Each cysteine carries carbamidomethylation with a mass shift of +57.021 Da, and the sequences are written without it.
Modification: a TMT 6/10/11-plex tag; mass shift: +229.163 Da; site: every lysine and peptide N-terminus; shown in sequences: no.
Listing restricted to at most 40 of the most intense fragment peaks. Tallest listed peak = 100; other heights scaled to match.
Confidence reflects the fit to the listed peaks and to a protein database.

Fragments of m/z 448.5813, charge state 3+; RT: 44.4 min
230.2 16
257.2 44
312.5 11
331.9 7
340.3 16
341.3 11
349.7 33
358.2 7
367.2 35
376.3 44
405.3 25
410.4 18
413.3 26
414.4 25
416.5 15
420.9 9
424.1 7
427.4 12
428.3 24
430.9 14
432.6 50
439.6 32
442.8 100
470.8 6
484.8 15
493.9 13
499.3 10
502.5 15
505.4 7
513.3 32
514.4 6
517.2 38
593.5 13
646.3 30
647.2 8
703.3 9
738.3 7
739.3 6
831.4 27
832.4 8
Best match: SAEEGQHK
ID confidence: 0.99
Modifications: only the fixed ones; Molecular formula: C51[13C]8H96N14[15N]2O19; Calculated monoisotopic mass: 1342.7247 Da; Error: -1.9 ppm; Intensity explained: 54%; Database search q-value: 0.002; Residues the ladder does not order: S1-E3
Peaks accounted for: 257.2 -> y2^2; 349.7 -> y4^2; 358.2 -> y1-H2O; 376.3 -> y1; 405.3 -> y5-H2O^2; 416.5 -> b6^2; 442.8 -> precursor-H2O^3; 484.8 -> b7^2; 499.3 -> b3-H2O; 505.4 -> y7-H2O^2; 513.3 -> y2; 517.2 -> b3; 646.3 -> b4; 647.2 -> b4 M+1; 703.3 -> b5; 831.4 -> b6; 832.4 -> b6 M+1

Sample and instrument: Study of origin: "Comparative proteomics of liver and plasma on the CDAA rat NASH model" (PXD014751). Origin (species): Rattus norvegicus. The sample: strain: Han Wistar (RjHan:WI); time: 12 weeks on diet; diet: CDAA and CSAA animals mixed in one TMT plex. Enzymatic digestion was performed using trypsin. Peptides were fragmented with CID and the spectra were recorded on Orbitrap Fusion Lumos. Fragment masses are of low resolution, good to about 0.5 m/z.